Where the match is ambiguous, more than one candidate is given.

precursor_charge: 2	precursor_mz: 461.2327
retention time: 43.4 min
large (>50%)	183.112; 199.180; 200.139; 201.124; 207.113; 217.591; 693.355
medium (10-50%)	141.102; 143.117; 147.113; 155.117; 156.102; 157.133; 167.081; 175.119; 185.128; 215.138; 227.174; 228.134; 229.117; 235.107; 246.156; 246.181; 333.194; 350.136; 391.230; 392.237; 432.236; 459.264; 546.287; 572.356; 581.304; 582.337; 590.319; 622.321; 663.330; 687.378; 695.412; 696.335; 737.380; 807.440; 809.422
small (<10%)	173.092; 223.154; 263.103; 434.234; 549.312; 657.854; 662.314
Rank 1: EVFNWAR (0.98)
PTMs: none
Elemental formula: C43H60N12O11
Calculated mass: 920.4505 Da
Precursor error: +0.4 ppm
Protein match: Cytoplasmic dynein 2 heavy chain 1 (DYNC2H1, A0AAA9TWT4)
Organism: Bos taurus
Order taken from the database: E1-V2
Ion assignments: y1 175.119, a2 201.124, b2 229.117, y2 246.156, y3 432.236, y4 546.287, y5 693.355

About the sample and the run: The biological material was derived from Bos taurus. Sample conditions: material: anterior pituitary; time: 21 weeks of age. Digestion of the proteins employed trypsin. Measured on Q Exactive HF (HCD).